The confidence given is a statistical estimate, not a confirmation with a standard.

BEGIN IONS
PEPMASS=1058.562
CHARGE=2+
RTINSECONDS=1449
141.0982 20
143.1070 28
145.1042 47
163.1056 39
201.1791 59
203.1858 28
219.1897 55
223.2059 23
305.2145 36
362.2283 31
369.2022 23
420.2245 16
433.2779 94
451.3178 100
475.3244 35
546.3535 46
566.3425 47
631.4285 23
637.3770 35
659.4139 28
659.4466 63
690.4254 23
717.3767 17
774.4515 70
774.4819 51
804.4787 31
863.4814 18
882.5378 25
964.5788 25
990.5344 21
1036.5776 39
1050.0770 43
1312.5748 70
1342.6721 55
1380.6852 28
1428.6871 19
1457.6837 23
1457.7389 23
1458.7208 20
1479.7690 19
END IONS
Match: [iTRAQ8plex]-QLLN[Deamidated]ESNEFVADK[iTRAQ8plex]
Est. probability: 0.99
Formula: C79[13C]14H150N22[15N]2O31; Monoisotopic mass: 2115.1309 Da; Bonds covered: 9 of 12; Measured neutral mass: 2115.109 Da
Labelled peaks:
y1+ 451.3178
b1+ 433.2779
b4+ 774.4515
b3+ 659.4466
y9+ 1342.6721
y2+ 566.3425
b2+ 546.3535
p-NH3++ 1050.0770
y3+ 637.3770
b9+ 1380.6852
y10+ 1457.6837
b6+ 990.5344
b10+ 1479.7690

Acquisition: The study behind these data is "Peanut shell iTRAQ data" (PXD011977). The sample comes from Arachis hypogaea. Conditions of this sample: run type: fraction series; material: shell; extract: high-pH reversed-phase peptide fraction; itraq channels: mixed treatment conditions. Digestion was done with trypsin. MS instrument: TripleTOF 5600.